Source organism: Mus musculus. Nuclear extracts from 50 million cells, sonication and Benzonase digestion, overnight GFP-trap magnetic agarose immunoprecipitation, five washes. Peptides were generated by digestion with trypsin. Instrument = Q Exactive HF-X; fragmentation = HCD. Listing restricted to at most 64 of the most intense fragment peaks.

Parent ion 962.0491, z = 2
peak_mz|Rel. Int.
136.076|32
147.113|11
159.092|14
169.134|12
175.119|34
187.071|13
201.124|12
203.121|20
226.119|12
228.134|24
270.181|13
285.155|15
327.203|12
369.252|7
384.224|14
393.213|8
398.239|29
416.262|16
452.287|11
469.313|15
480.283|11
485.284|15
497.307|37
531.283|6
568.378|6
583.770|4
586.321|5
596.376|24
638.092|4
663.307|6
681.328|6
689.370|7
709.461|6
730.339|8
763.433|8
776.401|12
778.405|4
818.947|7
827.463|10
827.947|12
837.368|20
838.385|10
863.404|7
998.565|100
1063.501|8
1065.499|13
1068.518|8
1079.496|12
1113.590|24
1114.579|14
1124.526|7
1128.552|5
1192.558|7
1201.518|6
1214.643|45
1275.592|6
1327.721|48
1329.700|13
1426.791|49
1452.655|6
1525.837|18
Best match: LGVQVVITDPEKLDQIR
ID confidence: 99%
Mods: none; Bond coverage: 10 of 16; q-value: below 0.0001; Protein: T-complex protein 1 subunit alpha (Tcp1, P11983); Residues: 248-264; Residues the ladder does not order: L1-V3, P10-L13, Q15-I16
Peak labels:
175.119: y1
228.134: int(VQ)
270.181: b3
285.155: int(GVQ)
327.203: int(VQV)
384.224: int(GVQV)
398.239: b4
416.262: y3
469.313: a5
480.283: b5-17
497.307: b5
531.283: y4
568.378: a6
596.376: b6
709.461: b7
763.433: y13(2+)
818.947: y14-17(2+)
827.463: y14(2+)
998.565: y8
1113.590: y9
1214.643: y10
1327.721: y11
1426.791: y12